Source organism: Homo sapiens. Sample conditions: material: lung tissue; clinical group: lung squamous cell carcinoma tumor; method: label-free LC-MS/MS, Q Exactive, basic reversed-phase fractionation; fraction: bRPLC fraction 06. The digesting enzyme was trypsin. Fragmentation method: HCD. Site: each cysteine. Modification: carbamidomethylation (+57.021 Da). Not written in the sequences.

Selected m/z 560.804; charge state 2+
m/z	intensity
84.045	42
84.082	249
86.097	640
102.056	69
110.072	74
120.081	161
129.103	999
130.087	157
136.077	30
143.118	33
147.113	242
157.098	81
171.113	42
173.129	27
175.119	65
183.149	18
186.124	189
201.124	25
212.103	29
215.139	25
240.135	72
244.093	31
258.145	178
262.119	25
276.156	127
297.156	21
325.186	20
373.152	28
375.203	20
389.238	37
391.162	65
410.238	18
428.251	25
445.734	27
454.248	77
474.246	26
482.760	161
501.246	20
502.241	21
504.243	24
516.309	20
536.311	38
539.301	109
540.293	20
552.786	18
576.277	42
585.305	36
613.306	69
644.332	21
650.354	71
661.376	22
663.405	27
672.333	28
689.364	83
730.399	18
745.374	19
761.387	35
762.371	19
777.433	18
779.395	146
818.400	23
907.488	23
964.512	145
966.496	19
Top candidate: (carb)-IGKENFIEK 99%
Intensity explained: 79%
Cleavages seen: 8 of 8
Protein match: General vesicular transport factor p115 (USO1, O60763)
Organism: Homo sapiens
Order not shown by the fragments: none
What each peak is:
imm E-H2O 84.05
imm K-NH3 84.08
imm L/I 86.10
imm E 102.06
imm F 120.08
a1 129.10
y1-NH3 130.09
y1 147.11
b1 157.10
a2 186.12
int. EN 244.09
y2-H2O 258.15
int. NF 262.12
y2 276.16
b3-NH3 325.19
int. ENF-H2O 373.15
int. NFI 375.20
y3 389.24
int. ENF 391.16
y7-NH3^2 445.73
y7^2 454.25
y8-NH3^2 474.25
y8^2 482.76
int. ENFI 504.24
y4 536.31
b5 585.31
y5 650.35
y6-H2O 761.39
y6-NH3 762.37
y6 779.40
y7 907.49
y8 964.51